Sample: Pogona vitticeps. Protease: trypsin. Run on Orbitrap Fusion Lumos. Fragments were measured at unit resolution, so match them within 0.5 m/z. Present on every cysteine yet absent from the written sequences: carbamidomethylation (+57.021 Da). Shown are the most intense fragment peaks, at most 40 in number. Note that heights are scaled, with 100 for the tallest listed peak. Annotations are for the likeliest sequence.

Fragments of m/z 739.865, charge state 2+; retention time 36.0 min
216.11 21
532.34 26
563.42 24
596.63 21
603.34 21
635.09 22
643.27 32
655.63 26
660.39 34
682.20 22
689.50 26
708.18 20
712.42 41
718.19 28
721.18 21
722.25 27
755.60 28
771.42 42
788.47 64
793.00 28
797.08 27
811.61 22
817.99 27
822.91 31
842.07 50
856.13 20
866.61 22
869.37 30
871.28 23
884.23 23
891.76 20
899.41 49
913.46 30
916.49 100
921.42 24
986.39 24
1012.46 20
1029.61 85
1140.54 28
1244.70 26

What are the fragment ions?
- 532.34: y4
- 660.39: y5 +Q
- 788.47: y6 +Q
- 916.49: y7 +Q
- 1029.61: y8 +L
- 1244.70: y10 +SQ
- 563.42: b5
- 771.42: y6-NH3
- 1140.54: y9-NH3

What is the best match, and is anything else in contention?
FSSQLQQQQQEK
Conf.: firm

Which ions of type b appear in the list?
b5.

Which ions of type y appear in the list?
y4, y5, y6, y7, y8 and y10.